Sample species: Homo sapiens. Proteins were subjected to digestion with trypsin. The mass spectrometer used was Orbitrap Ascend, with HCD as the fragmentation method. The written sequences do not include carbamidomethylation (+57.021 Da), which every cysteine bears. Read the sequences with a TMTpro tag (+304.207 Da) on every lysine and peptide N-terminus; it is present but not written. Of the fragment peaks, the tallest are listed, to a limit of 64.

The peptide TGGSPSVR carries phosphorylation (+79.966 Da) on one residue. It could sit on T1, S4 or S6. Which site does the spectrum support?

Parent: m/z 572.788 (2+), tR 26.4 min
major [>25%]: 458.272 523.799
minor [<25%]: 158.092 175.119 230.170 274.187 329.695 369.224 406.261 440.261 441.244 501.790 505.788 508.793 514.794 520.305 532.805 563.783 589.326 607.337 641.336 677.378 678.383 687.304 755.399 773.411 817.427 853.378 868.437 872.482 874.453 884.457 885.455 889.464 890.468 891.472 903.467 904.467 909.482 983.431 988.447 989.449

The peptide is TGGS[Phospho]PSVR; the site is S4. A fit to y4 at 458.272 and b4 at 687.304 is obtained with S4 and not with S6. The evidence from b1 at 406.261 and b3 at 520.305 fits S4 and not T1.

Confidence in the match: 99%
Marked peaks: 175.119 is y1, 274.187 is y2, 458.272 is y4, 406.261 is b1, 520.305 is b3, 687.304 is b4, 158.092 is y1-NH3, 440.261 is y4-H2O, 441.244 is y4-NH3, 641.336 is y7-H3PO4, 589.326 is b4-H3PO4, 773.411 is b6-H3PO4, 853.378 is b6-H2O, 872.482 is b7-H3PO4, 523.799 is precursor-H3PO4++, 563.783 is precursor-H2O++